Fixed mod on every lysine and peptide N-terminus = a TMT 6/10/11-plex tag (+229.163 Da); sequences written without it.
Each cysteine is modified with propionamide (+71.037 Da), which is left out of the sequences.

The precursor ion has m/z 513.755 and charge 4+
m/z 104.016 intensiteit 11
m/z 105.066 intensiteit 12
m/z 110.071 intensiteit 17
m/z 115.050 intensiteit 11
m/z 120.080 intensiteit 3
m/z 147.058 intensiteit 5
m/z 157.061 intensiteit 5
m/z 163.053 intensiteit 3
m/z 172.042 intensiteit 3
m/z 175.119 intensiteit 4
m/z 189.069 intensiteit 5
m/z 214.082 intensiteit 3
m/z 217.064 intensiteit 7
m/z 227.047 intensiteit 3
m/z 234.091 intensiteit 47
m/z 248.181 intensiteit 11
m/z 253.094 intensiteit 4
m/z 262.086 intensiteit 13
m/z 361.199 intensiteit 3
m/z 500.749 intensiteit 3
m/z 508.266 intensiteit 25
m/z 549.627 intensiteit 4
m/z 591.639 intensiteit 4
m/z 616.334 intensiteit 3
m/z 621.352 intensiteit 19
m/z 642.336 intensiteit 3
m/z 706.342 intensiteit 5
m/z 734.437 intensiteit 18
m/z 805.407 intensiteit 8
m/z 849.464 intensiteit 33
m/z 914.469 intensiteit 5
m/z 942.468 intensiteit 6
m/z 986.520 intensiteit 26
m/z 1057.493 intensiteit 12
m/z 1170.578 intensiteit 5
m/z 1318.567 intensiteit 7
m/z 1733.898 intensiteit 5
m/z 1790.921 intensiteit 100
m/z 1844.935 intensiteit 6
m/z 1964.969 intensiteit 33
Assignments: 110.071 (immonium H); 120.080 (immonium F); 175.119 (y1); 361.199 (y2); 508.266 (y3); 621.352 (y4); 734.437 (y5); 849.464 (y6); 986.520 (y7); 1318.567 (b10)
Leading candidate: SCGSSCAVHDLIFWR
Est. probability: 99%
PTMs: only the fixed ones
Molecular formula: C87[13C]4H139N24[15N]O25S2
Theoretical neutral mass: 2050.9920 Da
Bond coverage: 7 of 14
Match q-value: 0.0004
Protein's organism: Mus musculus

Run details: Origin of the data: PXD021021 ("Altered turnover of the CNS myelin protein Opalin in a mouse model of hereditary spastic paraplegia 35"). Sample origin: Mus musculus. The study asks how loss of fatty acid 2-hydroxylase (FA2H), the cause of spastic paraplegia 35, changes the protein make-up of central nervous system myelin. Brain myelin from wild-type and FA2H knockout mice aged 6, 13 and 17 months was compared by TMT-labelled quantitative proteomics. Recorded for this sample: material: brain myelin; mixed conditions: wild type and FA2H knockout at 6, 13 and 17 months. Cleavage enzyme: trypsin. The mass spectrometer was LTQ Orbitrap Velos. Processing: isotope clusters collapsed and converted to charge 1; other peaks left as measured.